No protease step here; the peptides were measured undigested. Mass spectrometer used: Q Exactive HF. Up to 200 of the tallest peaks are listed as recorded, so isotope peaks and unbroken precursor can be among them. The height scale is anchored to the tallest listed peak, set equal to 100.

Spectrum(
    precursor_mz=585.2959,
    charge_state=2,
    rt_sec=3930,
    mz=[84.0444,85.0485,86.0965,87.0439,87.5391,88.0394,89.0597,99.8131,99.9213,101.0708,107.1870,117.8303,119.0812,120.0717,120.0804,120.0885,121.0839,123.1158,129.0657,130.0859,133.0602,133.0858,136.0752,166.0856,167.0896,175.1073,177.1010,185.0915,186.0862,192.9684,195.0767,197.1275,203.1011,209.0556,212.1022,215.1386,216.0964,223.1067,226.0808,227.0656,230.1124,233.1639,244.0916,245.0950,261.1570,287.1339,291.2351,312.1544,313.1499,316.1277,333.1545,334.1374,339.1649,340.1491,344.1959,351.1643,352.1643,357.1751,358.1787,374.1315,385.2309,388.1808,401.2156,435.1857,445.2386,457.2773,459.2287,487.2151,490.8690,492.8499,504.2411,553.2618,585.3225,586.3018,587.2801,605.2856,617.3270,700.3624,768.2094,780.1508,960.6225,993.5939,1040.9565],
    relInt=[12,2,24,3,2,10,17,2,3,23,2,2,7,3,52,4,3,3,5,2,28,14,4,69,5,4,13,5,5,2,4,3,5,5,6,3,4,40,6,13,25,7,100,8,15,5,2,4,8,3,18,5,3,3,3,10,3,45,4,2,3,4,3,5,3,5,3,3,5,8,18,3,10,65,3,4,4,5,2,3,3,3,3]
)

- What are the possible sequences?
  DQIFLTTQGF, 99%

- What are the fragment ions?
  84.0444: immonium Q-17, 85.0485: immonium Q-17 M+1, 86.0965: immonium L/I, 88.0394: a(1), 101.0708: immonium Q, 120.0804: immonium F, 121.0839: immonium F M+1, 166.0856: y(1), 167.0896: y(1) M+1, 175.1073: int. TT-28, 185.0915: int. TT-18, 186.0862: int. QG, 197.1275: int. LT-18, 203.1011: int. TT, 212.1022: int. TQ-18, 215.1386: int. LT, 216.0964: a(2), 223.1067: y(2), 226.0808: b(2)-18, 227.0656: b(2)-17, 230.1124: int. TQ, 233.1639: int. IF-28, 244.0916: b(2), 245.0950: b(2) M+1, 261.1570: int. IF, 287.1339: int. TQG, 333.1545: y(3)-18, 334.1374: y(3)-17, 339.1649: b(3)-18, 340.1491: b(3)-17, 351.1643: y(3), 352.1643: y(3) M+1, 357.1751: b(3), 358.1787: b(3) M+1, 388.1808: int. TTQG, 435.1857: y(4)-17, 487.2151: b(4)-17, 504.2411: b(4), 553.2618: y(5), 617.3270: b(5), 700.3624: b(6)-18

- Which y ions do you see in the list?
  y1, y2, y3 and y5.

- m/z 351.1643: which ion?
  The peak at m/z 351.1643 comes from y(3), that is, the last 3 residues (QGF), charge 1+.